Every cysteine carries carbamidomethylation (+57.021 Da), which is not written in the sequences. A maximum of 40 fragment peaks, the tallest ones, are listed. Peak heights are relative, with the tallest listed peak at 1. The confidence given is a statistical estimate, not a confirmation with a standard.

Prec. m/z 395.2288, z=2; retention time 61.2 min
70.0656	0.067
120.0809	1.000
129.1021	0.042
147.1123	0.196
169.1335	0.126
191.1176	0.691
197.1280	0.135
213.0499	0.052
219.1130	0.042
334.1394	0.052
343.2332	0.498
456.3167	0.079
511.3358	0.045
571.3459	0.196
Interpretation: AFDLPVK [very high]
Calculated monoisotopic mass: 788.4432 Da | Explained intensity: 97% | Bond coverage: 4 of 6 | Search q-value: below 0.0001
Peak annotations: 147.1123 -> y1+ +K | 343.2332 -> y3+ +PV | 456.3167 -> y4+ +L | 571.3459 -> y5+ +D | 219.1130 -> b2+ +AF | 334.1394 -> b3+ +D | 129.1021 -> y1-H2O+ | 191.1176 -> a2+ | 169.1335 -> internal-PV-CO | 197.1280 -> internal-PV | 70.0656 -> imm P | 120.0809 -> imm F

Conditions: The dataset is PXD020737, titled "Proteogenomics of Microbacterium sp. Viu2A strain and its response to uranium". The sample was sourced from Microbacterium sp. Conditions of this sample: strain: Viu2A. Enzyme used for proteolysis: trypsin. Measured on Q Exactive HF.